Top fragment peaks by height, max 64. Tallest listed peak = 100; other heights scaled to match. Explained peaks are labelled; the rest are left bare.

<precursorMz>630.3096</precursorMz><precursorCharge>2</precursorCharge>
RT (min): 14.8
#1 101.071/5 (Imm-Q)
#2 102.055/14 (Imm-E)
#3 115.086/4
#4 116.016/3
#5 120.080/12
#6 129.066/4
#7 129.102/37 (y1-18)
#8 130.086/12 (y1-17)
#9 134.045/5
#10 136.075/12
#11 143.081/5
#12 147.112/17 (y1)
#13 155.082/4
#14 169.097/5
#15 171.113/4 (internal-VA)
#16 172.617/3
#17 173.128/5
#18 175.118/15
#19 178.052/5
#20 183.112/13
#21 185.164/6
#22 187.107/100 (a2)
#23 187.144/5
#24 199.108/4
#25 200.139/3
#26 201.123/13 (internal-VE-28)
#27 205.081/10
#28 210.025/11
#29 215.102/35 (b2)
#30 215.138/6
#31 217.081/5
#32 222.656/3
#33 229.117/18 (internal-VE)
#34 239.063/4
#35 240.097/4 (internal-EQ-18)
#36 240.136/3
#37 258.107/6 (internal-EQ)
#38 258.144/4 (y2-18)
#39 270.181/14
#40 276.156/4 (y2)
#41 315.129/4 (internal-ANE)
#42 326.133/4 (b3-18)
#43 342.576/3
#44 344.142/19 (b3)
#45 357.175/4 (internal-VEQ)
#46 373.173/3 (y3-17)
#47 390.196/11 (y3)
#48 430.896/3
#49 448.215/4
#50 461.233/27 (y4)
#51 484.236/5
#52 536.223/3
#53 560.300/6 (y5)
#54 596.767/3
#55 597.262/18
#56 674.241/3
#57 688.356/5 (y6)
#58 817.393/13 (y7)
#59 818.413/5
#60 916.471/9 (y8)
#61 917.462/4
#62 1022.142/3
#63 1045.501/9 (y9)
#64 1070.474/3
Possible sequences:
  DVEVEQVANEK: 99%
Cleavages seen: 9 of 10 | Protein match: Guanylate cyclase soluble subunit alpha-2 (GUCY1A2, P33402) | Position in protein: 265-275 | Organism: Homo sapiens | Order not shown by the fragments: D1-V2

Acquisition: Organism(s): Homo sapiens. Recorded for this sample: run type: fraction series; material: post-mortem brain tissue; clinical group: dementia; fraction: ERLIC fraction 15. Fragmentation method: HCD.